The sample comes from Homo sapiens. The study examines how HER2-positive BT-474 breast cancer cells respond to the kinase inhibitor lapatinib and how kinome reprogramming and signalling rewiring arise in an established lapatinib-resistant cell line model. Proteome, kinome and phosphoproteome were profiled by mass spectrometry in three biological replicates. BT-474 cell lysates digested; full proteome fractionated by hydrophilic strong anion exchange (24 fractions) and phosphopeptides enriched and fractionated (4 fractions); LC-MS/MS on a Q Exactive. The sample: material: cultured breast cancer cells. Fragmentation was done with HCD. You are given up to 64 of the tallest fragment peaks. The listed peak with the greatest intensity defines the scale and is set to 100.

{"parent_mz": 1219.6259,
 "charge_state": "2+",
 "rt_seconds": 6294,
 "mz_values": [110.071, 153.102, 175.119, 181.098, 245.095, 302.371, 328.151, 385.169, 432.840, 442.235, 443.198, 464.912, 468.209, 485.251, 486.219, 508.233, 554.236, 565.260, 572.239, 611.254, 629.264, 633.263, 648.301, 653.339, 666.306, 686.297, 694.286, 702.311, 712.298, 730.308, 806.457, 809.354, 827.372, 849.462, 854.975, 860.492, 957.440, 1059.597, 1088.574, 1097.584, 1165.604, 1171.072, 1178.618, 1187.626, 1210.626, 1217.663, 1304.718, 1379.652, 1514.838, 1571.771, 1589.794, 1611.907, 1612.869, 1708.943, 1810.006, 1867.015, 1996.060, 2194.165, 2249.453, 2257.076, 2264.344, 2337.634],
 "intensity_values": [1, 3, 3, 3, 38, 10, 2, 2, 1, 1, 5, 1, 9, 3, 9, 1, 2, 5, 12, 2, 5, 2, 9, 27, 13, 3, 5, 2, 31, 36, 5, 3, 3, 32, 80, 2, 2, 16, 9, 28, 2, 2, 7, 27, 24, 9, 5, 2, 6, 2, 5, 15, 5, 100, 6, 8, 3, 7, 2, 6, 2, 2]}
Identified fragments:
ion	m/z
y1	175.119
y3	485.251
y5	653.339
y7	849.462
y9	1059.597
y11	1217.663
y14	1514.838
y15	1611.907
y15^2	806.457
y16	1708.943
y16^2	854.975
y17	1810.006
y18	1867.015
y19	1996.060
y21	2194.165
y21^2	1097.584
b2	245.095
b4	443.198
b5	572.239
b6	629.264
b7	730.308
b14	1379.652
b16	1589.794
y21-H2O^2	1088.574
b2-CH4SO	181.098
b6-CH4SO	565.260
b6-H2O	611.254
b7-CH4SO	666.306
b7-H2O	712.298
b8-H2O	809.354
b16-H2O	1571.771
a7	702.311
precursor-CH4SO^2	1187.626
precursor-H2O^2	1210.626
internal PTE	328.151
internal PTEG	385.169
internal PTEGT	486.219
Peptide matches: {"PM[+15.9949]PTEGTPPPLSGTPIPVPAYFR": "99%"}
Formula: C113H172N26O32S
Precursor error: +0.9 ppm
Explained intensity: 87%
Bond coverage: 13 of 22
Source protein: Membrane-associated tyrosine- and threonine-specific cdc2-inhibitory kinase (PKMYT1, Q99640)
Residues: 11-33
Precursor neutral mass: 2437.237 Da